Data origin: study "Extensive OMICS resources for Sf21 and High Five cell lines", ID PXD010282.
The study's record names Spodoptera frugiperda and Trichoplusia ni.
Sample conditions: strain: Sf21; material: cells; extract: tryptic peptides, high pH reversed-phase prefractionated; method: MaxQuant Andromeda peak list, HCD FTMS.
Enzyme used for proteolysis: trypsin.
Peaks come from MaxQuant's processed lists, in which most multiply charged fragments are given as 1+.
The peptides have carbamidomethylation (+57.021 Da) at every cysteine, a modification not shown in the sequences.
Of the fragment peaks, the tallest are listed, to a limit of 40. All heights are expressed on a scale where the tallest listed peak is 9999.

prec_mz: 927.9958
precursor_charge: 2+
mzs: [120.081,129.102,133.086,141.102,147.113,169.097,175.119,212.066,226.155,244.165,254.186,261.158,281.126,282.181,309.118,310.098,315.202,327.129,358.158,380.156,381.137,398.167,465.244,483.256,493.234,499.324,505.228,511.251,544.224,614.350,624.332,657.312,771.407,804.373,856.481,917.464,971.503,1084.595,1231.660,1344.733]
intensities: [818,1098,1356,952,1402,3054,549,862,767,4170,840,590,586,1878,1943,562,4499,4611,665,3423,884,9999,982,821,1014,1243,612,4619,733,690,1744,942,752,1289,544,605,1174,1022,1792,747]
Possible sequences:
- (fo)-NSPAIIFIDELDAIAPK, 90%
Mods: formylation on the N-terminus
Calculated mass: 1853.9775 Da
Intensity explained: 86%
Neutral mass: 1853.977 Da
Labelled peaks: immonium F (120.081) | y1-H2O (129.102) | int PA-CO (141.102) | y1 (147.113) | int PA (169.097) | b2-H2O (212.066) | y2-H2O (226.155) | y2 (244.165) | int IF (261.158) | int PAI (282.181) | b3-H2O (309.118) | y3 (315.202) | b3 (327.129) | int IDE (358.158) | b4-H2O (380.156) | b4-NH3 (381.137) | b4 (398.167) | a5 (483.256) | y5 (499.324) | int FIDE (505.228) | b5 (511.251) | y6 (614.350) | b6 (624.332) | b7 (771.407) | y8 (856.481) | y9 (971.503) | y10 (1084.595) | y11 (1231.660) | y12 (1344.733)